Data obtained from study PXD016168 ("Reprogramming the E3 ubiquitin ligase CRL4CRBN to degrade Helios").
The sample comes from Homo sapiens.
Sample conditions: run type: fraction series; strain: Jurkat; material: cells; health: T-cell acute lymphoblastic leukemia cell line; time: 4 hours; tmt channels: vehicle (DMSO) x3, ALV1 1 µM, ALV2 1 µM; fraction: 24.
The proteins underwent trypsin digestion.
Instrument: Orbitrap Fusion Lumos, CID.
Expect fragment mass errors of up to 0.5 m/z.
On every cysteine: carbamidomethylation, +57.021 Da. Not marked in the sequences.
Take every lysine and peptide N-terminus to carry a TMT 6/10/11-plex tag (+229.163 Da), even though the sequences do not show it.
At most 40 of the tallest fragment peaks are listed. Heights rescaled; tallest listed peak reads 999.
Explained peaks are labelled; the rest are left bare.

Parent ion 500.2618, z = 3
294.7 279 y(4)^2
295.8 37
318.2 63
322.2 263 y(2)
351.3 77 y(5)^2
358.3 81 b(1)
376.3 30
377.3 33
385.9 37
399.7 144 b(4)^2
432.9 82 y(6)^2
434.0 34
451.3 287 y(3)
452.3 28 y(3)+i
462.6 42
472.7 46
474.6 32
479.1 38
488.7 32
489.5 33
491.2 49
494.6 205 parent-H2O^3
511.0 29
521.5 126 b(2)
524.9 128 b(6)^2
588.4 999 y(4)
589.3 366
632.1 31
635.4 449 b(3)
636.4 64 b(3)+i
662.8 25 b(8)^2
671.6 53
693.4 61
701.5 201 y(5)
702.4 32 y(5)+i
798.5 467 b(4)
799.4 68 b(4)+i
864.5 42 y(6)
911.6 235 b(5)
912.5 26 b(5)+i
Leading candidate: QYNYLHEFR [very strong, 99%]
PTMs: only the fixed ones
Molecular formula: C67[13C]4H100N17[15N]O18
Theoretical neutral mass: 1497.7568 Da
Error: +4.5 ppm
Share of listed intensity explained: 80%
Bonds covered: 8 of 8
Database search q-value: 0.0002
From protein: Cyclin-dependent kinase inhibitor 3 (CDKN3, Q16667)
Taxon: Homo sapiens
Precursor neutral mass: 1497.764 Da
Order not fixed by the main ion series: none